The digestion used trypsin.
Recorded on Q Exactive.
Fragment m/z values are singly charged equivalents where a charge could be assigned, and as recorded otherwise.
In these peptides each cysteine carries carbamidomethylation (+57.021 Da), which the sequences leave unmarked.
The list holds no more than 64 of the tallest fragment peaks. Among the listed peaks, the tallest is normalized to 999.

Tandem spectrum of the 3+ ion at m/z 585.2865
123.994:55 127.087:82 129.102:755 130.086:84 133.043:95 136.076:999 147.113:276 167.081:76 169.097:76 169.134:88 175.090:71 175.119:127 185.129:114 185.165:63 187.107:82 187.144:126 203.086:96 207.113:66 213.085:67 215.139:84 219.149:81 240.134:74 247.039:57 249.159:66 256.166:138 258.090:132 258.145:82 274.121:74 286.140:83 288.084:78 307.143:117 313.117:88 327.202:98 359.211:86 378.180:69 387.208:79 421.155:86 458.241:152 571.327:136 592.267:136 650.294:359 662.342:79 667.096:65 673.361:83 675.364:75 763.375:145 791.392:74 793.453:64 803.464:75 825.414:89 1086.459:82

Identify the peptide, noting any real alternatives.
MAAIALPCYLNSAACK, 99%

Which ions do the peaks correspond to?
129.102 = y1-H2O; 130.086 = y1-NH3; 133.043 = imm C(cam); 136.076 = imm Y; 147.113 = y1; 175.090 = a2; 185.129 = AI internal; 203.086 = b2; 256.166 = AAI internal; 258.090 = PC internal; 274.121 = b3; 307.143 = y2; 327.202 = AAIA internal; 359.211 = a4; 378.180 = y3; 387.208 = b4; 421.155 = PCY internal; 458.241 = b5; 571.327 = b6; 592.267 = y10++; 650.294 = y6; 763.375 = y7; 1086.459 = y9

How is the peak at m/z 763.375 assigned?
For m/z 763.375, the assignment is y7: the last 7 residues (LNSAACK), charge 1+.